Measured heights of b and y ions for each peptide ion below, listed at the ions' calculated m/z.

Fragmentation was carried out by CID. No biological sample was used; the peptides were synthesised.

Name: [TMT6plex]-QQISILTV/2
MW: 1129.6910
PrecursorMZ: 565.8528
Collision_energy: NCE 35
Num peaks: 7
219.134 38 y2
332.218 24 y3
532.334 10 y5
599.371 14 b3
686.403 10 b4
799.488 62 b5
912.572 100 b6

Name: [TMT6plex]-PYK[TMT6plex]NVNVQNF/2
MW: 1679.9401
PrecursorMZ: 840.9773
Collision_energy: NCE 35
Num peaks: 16
408.188 2 y3
490.286 2 b2
507.256 1 y4
530.831 8 b5^2+
587.853 38 b6^2+
596.338 1 y8^2+
637.387 26 b7^2+
701.416 44 b8^2+
758.438 100 b9^2+
847.544 2 b3
961.587 5 b4
1060.656 8 b5
1174.698 8 b6
1191.668 2 y8
1273.767 12 b7
1401.825 2 b8

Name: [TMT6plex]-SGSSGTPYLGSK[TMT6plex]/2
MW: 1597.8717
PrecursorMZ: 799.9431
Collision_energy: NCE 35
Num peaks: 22
317.202 7 b1
374.224 5 b2
376.276 18 y1
447.268 2 y6^2+
461.256 10 b3
463.308 13 y2
497.792 2 y7^2+
520.329 46 y3
548.288 12 b4
605.309 15 b5
633.413 21 y4
706.357 64 b6
893.529 100 y6
966.473 20 b8
994.577 8 y7
1051.599 21 y8
1079.557 26 b9
1136.578 10 b10
1138.631 12 y9
1223.611 11 b11
1225.663 5 y10
1282.684 12 y11

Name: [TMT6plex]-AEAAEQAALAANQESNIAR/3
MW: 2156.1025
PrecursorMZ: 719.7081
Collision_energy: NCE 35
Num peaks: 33
246.156 24 y2
301.207 8 b1
345.182 16 y6^2+
359.240 28 y3
430.250 8 b2
466.233 8 y8^2+
473.283 44 y4
501.287 20 b3
537.270 12 y10^2+
560.315 60 y5
572.324 24 b4
593.812 20 y11^2+
629.331 20 y12^2+
664.849 20 y13^2+
689.358 100 y6
701.367 100 b5
728.879 8 y14^2+
793.400 8 y15^2+
817.416 32 y7
828.919 8 y16^2+
829.425 24 b6
864.437 12 y17^2+
900.462 28 b7
928.958 8 y18^2+
931.459 60 y8
971.500 32 b8
1002.496 60 y9
1073.533 20 y10
1084.584 32 b9
1155.621 20 b10
1186.617 4 y11
1226.658 12 b11
1340.701 4 b12

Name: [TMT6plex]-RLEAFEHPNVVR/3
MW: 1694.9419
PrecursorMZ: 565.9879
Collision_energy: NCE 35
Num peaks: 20
175.119 14 y1
292.679 9 y5^2+
314.703 9 b3^2+
350.221 5 b4^2+
361.209 9 y6^2+
423.755 14 b5^2+
425.730 5 y7^2+
487.299 14 y4
488.277 95 b6^2+
499.355 9 b2
534.783 23 y9^2+
584.352 100 y5
628.398 14 b3
662.354 14 b9^2+
711.888 14 b10^2+
721.410 32 y6
761.422 32 b11^2+
846.503 5 b5
975.546 18 b6
1112.605 5 b7

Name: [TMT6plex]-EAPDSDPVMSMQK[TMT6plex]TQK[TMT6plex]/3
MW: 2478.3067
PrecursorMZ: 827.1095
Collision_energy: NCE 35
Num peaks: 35
359.213 20 b1
376.276 11 y1
430.250 22 b2
481.824 4 y4^2+
504.334 6 y2
545.853 6 y5^2+
605.382 16 y3
611.373 8 y6^2+
642.330 40 b4
654.889 13 y7^2+
720.409 17 y8^2+
729.362 4 b5
769.944 5 y9^2+
818.470 95 y10^2+
844.389 100 b6
875.983 5 y11^2+
919.499 52 y12^2+
937.973 10 b13^2+
941.441 1 b7
962.640 11 y4
977.013 4 y13^2+
988.497 7 b14^2+
1025.539 49 y14^2+
1040.510 8 b8
1052.526 8 b15^2+
1061.058 34 y15^2+
1090.698 6 y5
1171.550 3 b9
1221.739 4 y6
1258.582 2 b10
1308.771 10 y7
1389.623 1 b11
1439.812 4 y8
1517.681 2 b12
1635.933 3 y10

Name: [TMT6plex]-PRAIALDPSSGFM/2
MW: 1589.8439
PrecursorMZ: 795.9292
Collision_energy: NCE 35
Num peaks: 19
297.127 1 y2
426.287 2 b6^2+
441.180 3 y4
483.800 55 b7^2+
532.327 2 b8^2+
554.361 1 b3
575.843 2 b9^2+
619.359 3 b10^2+
625.265 46 y6
647.869 19 b11^2+
667.445 4 b4
721.404 23 b12^2+
738.482 4 b5
740.292 6 y7
851.566 9 b6
924.413 1 y9
966.593 100 b7
1150.678 2 b9
1294.732 4 b11

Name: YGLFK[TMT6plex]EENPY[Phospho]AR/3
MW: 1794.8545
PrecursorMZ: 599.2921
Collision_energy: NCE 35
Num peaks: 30
175.119 3 y1
221.092 7 b2
245.096 2 y3^2+
246.156 3 y2
293.623 21 y4^2+
334.176 10 b3
350.644 5 y5^2+
415.166 5 y6^2+
419.755 13 b5^2+
479.687 5 y7^2+
481.245 7 b4
484.276 12 b6^2+
489.186 15 y3
548.797 43 b7^2+
586.238 100 y4
605.819 5 b8^2+
654.345 6 b9^2+
658.316 46 y8^2+
700.281 76 y5
731.850 59 y9^2+
775.860 7 b10^2+
788.392 8 y10^2+
811.379 21 b11^2+
816.903 11 y11^2+
829.324 11 y6
838.502 6 b5
958.367 9 y7
967.545 5 b6
1096.588 3 b7
1210.631 3 b8

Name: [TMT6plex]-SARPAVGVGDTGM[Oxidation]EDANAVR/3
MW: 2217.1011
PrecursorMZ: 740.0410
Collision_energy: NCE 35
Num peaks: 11
484.298 3 b8^2+
530.305 30 y5
570.322 100 b10^2+
620.846 7 b11^2+
645.331 7 y6
649.357 7 b12^2+
704.312 7 y14^2+
787.396 3 b14^2+
844.909 20 b15^2+
1022.502 7 b19^2+
1079.479 17 y10

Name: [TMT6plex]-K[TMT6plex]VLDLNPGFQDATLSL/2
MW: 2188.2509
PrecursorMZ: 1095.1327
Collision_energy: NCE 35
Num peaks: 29
587.428 14 b1
619.330 2 y6
648.408 8 b8^2+
686.497 8 b2
721.942 9 b9^2+
747.388 1 y7
785.971 20 b10^2+
799.581 9 b3
843.485 76 b11^2+
879.004 31 b12^2+
894.457 2 y8
914.608 47 b4
929.527 59 b13^2+
951.478 2 y9
986.069 29 b14^2+
1027.692 20 b5
1029.585 50 b15^2+
1048.531 38 y10
1141.734 100 b6
1162.574 3 y11
1238.787 3 b7
1275.658 3 y12
1295.809 4 b8
1442.877 11 b9
1503.769 2 y14
1570.936 5 b10
1602.837 3 y15
1685.963 2 b11
1757.000 2 b12

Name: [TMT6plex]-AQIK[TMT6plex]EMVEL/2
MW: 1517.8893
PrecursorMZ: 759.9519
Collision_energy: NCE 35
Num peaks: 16
301.207 5 b1
429.266 9 b2
450.308 7 b4^2+
514.829 48 b5^2+
542.350 6 b3
580.349 77 b6^2+
609.852 2 y8^2+
629.883 90 b7^2+
694.405 100 b8^2+
899.608 2 b4
977.554 10 y6
1028.651 2 b5
1090.638 6 y7
1159.691 3 b6
1218.697 6 y8
1258.759 1 b7

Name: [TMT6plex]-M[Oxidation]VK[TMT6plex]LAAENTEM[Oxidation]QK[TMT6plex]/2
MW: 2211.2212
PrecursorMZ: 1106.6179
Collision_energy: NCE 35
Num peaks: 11
833.532 20 b3
918.519 20 y12^2+
946.616 20 b4
995.503 60 y6
1017.653 40 b5
1088.690 100 b6
1195.583 20 y8
1217.733 40 b7
1266.620 20 y9
1379.704 20 y10
1561.866 20 b10

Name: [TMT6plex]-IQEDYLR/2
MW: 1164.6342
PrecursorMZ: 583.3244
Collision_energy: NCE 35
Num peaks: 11
175.119 6 y1
343.254 8 b1
451.266 85 y3
471.313 5 b2
566.293 13 y4
600.355 10 b3
695.336 2 y5
715.382 100 b4
823.394 12 y6
878.446 17 b5
991.530 20 b6